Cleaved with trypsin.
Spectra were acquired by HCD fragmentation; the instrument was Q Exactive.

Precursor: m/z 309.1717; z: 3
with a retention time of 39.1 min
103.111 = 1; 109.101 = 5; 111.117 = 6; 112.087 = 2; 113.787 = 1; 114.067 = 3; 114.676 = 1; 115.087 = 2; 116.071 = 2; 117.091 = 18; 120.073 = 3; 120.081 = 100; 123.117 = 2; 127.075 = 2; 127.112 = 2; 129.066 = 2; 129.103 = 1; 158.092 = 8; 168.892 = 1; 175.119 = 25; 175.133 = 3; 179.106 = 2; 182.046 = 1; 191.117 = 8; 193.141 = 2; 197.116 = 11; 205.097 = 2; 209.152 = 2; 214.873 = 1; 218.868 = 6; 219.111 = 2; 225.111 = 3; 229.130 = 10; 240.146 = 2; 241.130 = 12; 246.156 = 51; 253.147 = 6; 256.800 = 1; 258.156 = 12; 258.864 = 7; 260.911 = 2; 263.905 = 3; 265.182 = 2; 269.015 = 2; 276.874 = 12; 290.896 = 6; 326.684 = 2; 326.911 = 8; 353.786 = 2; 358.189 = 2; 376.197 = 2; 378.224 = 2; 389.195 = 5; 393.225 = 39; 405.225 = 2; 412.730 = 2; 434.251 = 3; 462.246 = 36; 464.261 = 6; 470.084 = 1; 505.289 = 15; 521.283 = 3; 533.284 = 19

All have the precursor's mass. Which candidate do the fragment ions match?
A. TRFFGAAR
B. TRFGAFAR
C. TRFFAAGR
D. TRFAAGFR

Answer B: TRFGAFAR.

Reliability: almost certain, 99%
Annotated peaks:
- 112.087: immonium R-NH3
- 120.081: immonium F
- 129.066: internal GA
- 158.092: y1-NH3
- 175.119: y1
- 191.117: internal AF-CO
- 197.116: y3²⁺
- 205.097: internal FG
- 219.111: internal AF
- 229.130: y2-NH3
- 240.146: b2-H2O
- 241.130: b2-NH3
- 246.156: y2
- 258.156: b2
- 376.197: b7²⁺
- 393.225: y3
- 405.225: b3
- 412.730: y7²⁺
- 434.251: a4
- 462.246: b4
- 464.261: y4
- 505.289: a5
- 521.283: y5
- 533.284: b5